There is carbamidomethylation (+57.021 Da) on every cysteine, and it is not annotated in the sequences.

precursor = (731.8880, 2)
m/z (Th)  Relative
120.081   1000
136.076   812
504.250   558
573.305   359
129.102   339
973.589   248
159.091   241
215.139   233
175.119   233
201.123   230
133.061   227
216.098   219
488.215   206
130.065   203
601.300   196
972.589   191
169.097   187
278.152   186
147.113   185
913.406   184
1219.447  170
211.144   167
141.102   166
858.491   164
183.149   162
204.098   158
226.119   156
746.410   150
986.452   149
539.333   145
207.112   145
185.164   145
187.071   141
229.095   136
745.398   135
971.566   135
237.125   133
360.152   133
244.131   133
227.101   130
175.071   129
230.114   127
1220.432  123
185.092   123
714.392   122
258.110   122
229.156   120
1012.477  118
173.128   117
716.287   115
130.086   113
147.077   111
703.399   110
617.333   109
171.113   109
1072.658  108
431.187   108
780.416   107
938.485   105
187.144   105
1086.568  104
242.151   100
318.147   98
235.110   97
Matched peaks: 147.113 is y1; 278.152 is y2; 504.250 is y4; 617.333 is y5; 745.398 is y6; 858.491 is y7; 971.566 is y8; 235.110 is b2; 129.102 is y1-H2O; 130.086 is y1-NH3; 207.112 is a2; 136.076 is Imm-Y
Best candidate: YAQELLQIPEMK, probability 0.99
Explained intensity: 25% | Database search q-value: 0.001 | Order not fixed by the main ion series: Y1-A2, Q3-E4, P9-E10

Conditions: Source species: Sporothrix sp. Proteins were digested with trypsin. Fragmentation was carried out by HCD, with Orbitrap Exploris 480 as the instrument.